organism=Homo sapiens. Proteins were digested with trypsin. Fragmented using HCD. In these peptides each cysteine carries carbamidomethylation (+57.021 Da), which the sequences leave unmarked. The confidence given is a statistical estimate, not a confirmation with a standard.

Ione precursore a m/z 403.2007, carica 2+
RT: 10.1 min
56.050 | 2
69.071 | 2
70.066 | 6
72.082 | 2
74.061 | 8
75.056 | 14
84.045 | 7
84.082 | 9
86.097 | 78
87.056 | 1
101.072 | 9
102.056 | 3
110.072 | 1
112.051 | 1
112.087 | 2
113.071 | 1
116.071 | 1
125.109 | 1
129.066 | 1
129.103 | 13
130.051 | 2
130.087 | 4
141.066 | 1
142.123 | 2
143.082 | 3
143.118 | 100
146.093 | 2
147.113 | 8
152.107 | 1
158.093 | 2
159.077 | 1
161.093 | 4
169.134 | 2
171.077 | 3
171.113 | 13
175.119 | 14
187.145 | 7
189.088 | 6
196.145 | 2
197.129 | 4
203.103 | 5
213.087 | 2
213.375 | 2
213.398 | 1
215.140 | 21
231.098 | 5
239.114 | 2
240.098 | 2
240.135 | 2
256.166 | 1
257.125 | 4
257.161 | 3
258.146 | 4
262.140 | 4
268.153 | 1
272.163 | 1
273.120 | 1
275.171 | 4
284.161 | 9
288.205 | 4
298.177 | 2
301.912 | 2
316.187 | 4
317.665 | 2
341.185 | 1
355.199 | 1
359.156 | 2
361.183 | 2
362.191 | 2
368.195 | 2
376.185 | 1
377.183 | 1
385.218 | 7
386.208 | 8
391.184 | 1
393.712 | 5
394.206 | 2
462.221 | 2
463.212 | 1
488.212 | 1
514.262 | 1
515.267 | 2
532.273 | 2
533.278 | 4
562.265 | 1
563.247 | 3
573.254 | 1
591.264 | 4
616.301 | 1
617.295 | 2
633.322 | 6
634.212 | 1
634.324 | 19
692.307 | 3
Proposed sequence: LTEAEDK
Posterior probability: 60%
Alternative assignments: ITEADEK (confidence 40%)
Different peptides fit this precursor.
Observed mass: 804.387 Da
Marked peaks under the best match: 74.061 is T immonium | 84.045 is E-H2O immonium | 84.082 is K-NH3 immonium | 86.097 is L/I immonium | 102.056 is E immonium | 129.103 is y1-H2O | 130.087 is y1-NH3 | 147.113 is y1 | 187.145 is a2 | 197.129 is b2-H2O | 215.140 is b2 | 262.140 is y2 | 316.187 is a3 | 391.184 is y3 | 462.221 is y4 | 573.254 is y5-H2O | 591.264 is y5 | 692.307 is y6